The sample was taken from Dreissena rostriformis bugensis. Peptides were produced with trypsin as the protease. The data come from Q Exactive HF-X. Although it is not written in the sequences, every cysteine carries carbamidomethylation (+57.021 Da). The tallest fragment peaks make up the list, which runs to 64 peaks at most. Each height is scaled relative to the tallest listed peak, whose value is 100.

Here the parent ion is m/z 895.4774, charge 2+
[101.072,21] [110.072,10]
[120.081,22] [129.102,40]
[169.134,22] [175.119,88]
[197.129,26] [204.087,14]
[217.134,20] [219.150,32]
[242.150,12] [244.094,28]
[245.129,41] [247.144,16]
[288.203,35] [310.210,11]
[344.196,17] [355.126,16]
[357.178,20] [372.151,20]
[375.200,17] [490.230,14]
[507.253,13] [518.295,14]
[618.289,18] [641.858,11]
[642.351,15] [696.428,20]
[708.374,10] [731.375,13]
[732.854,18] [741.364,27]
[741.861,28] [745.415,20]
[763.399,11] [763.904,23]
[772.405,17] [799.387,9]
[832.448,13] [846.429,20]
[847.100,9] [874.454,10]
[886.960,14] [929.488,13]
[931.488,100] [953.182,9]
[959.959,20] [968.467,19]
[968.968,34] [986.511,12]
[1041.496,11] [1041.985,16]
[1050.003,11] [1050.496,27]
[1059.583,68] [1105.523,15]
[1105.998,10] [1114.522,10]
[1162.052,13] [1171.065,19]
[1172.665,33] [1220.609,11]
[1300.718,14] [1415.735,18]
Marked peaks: Q immonium 101.072, F immonium 120.081, y1 175.119, a2 219.150, internal-QL 242.150, internal-QD 244.094, b2 247.144, y2 288.203, internal-DQL 357.178, internal-QDQ 372.151, b3 375.200, b4 490.230, y4 518.295, b5 618.289, y11-H2O(2+) 641.858, y11-NH3(2+) 642.351, y12(2+) 708.374, b6 731.375, y6 745.415, y13-H2O(2+) 763.399, y13-NH3(2+) 763.904, y13(2+) 772.405, y7 874.454, p-NH3(2+) 886.960, y8 931.488, y9 1059.583, y10 1172.665, y11 1300.718, y12 1415.735
Peptide: FVQDQLKGENITELR (99%)
Calculated monoisotopic mass: 1788.9370 Da | Cleavages seen: 11 of 14 | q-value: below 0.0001 | Protein: Trafficking protein particle complex subunit (DPMN_053925, A0A9D4CNR9) | Neutral mass: 1788.940 Da | Residues whose order the peaks leave open: F1-V2, N10-I11, T12-E13